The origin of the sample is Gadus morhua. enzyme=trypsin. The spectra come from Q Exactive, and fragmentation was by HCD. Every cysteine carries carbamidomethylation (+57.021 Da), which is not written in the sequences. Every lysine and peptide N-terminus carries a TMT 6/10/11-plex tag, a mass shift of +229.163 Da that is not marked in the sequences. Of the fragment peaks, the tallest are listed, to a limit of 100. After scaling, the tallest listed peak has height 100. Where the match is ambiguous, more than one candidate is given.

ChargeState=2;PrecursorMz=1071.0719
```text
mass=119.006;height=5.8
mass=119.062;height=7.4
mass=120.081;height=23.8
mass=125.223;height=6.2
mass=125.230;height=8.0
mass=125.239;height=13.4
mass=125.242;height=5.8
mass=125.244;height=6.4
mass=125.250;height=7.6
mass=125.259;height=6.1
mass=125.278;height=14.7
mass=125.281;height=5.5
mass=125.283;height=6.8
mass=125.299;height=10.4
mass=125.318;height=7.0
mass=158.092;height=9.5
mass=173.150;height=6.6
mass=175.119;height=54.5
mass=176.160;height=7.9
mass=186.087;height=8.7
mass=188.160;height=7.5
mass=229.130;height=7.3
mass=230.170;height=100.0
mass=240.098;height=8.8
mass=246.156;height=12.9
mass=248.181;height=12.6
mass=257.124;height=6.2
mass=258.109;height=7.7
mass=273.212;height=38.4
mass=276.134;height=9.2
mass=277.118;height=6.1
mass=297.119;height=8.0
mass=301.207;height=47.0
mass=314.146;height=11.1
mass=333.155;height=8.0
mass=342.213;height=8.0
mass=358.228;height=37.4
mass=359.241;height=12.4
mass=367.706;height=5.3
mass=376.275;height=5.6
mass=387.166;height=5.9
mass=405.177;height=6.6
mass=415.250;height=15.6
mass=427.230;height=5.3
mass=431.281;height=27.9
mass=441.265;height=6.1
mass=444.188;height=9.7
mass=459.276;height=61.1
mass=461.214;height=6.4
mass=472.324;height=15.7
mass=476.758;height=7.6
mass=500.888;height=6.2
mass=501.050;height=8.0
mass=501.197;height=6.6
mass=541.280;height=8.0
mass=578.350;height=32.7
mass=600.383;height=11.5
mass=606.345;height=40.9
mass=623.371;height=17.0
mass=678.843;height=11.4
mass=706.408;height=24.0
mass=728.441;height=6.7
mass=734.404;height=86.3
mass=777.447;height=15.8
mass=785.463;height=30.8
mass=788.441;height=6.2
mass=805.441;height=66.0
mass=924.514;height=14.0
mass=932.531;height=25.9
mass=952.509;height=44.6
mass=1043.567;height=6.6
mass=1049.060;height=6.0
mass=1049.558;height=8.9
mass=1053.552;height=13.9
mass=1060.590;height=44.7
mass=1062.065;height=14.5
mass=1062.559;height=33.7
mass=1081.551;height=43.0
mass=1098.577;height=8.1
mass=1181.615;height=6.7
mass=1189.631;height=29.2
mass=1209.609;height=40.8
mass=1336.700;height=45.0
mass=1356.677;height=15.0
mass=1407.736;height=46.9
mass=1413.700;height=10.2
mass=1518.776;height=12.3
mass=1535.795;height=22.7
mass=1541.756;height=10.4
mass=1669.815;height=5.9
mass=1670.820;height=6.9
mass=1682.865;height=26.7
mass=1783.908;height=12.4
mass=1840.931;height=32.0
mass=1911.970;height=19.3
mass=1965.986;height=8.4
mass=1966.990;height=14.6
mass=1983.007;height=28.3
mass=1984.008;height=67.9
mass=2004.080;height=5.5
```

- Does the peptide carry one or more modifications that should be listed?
  None.

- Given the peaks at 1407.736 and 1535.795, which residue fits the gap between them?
  The spacing comes out at 128.059. That corresponds to glutamine (Q), residue mass 128.059.

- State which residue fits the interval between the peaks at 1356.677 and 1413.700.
  gap=57.023; residue=glycine (G); residue mass=57.021

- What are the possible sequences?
  AGTFQAFEQFGQQLLAR
Est. probability: 99%
Lower-ranked matches: none

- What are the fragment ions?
  175.119 = y1, 246.156 = y2, 359.241 = y3, 472.324 = y4, 600.383 = y5, 728.441 = y6, 785.463 = y7, 932.531 = y8, 1060.590 = y9, 1189.631 = y10, 1336.700 = y11, 1407.736 = y12, 1535.795 = y13, 1682.865 = y14, 1783.908 = y15, 1840.931 = y16, 301.207 = b1, 358.228 = b2, 459.276 = b3, 606.345 = b4, 734.404 = b5, 805.441 = b6, 952.509 = b7, 1081.551 = b8, 1209.609 = b9, 1356.677 = b10, 1413.700 = b11, 1541.756 = b12, 1669.815 = b13, 158.092 = y1-NH3, 229.130 = y2-NH3, 342.213 = y3-NH3, 1043.567 = y9-NH3, 1518.776 = y13-NH3, 441.265 = b3-H2O, 273.212 = a1, 431.281 = a3, 578.350 = a4, 706.408 = a5, 777.447 = a6, 924.514 = a7, 1053.552 = a8, 1181.615 = a9, 1062.065 = parent-H2O++, 1062.559 = parent-NH3++, 186.087 = GQ internal, 240.098 = EQ-H2O internal, 257.124 = QQ internal, 258.109 = EQ internal, 276.134 = FQ internal, 277.118 = FE internal, 314.146 = GQQ internal, 333.155 = QFG internal, 387.166 = FEQ-H2O internal, 405.177 = FEQ internal, 427.230 = GQQL internal, 461.214 = QFGQ internal, 120.081 = Imm-F, 230.170 = tag ion, 1670.820 = b13 isotope

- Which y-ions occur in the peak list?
  y1, y2, y3, y4, y5, y6, y7, y8, y9, y10, y11, y12, y13, y14, y15 and y16.

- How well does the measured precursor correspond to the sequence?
  +1.1 ppm, based on a calculated m/z of 1071.0707.

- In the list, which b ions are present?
  b1, b2, b3, b4, b5, b6, b7, b8, b9, b10, b11, b12 and b13.